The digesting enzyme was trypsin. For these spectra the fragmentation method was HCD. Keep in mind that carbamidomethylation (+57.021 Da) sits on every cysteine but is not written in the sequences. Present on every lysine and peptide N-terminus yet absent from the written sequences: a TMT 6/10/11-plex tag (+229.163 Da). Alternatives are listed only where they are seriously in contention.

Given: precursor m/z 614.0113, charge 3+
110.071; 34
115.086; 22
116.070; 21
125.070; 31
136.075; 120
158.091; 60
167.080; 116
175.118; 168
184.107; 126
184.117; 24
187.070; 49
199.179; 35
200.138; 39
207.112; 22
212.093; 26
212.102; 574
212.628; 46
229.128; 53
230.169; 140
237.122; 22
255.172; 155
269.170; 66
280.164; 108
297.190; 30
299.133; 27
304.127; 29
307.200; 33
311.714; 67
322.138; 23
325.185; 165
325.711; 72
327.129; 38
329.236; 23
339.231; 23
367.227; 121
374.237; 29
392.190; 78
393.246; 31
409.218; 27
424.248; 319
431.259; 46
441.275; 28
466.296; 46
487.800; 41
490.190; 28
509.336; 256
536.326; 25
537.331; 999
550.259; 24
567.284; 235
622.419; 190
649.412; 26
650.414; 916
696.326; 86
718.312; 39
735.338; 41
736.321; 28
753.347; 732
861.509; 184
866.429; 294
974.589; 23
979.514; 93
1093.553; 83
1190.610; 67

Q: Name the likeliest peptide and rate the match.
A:
* HGLIPNLLGEGTYAR - 0.99

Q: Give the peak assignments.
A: 175.12 y1 | 409.22 y3 | 567.28 y5 | 696.33 y6 | 753.35 y7 | 866.43 y8 | 979.51 y9 | 1093.55 y10 | 1190.61 y11 | 367.23 b1 | 184.12 b1(2+) | 424.25 b2 | 212.63 b2(2+) | 537.33 b3 | 269.17 b3(2+) | 650.41 b4 | 325.71 b4(2+) | 374.24 b5(2+) | 861.51 b6 | 431.26 b6(2+) | 974.59 b7 | 487.80 b7(2+) | 158.09 y1-17 | 229.13 y2-17 | 392.19 y3-17 | 550.26 y5-17 | 735.34 y7-18 | 736.32 y7-17 | 339.23 a1 | 509.34 a3 | 622.42 a4 | 184.11 internal-PN-28 | 187.07 internal-GE | 212.10 internal-PN | 304.13 internal-GTY-18 | 322.14 internal-GTY | 325.19 internal-IPN | 110.07 immonium H | 136.08 immonium Y | 230.17 intact tag

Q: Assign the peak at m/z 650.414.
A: The ion observed at m/z 650.414 is b4. It represents the first 4 residues (HGLI), charge 1+.

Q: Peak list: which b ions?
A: b1, b2, b3, b4, b5, b6 and b7.

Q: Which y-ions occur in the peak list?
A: y1, y3, y5, y6, y7, y8, y9, y10 and y11.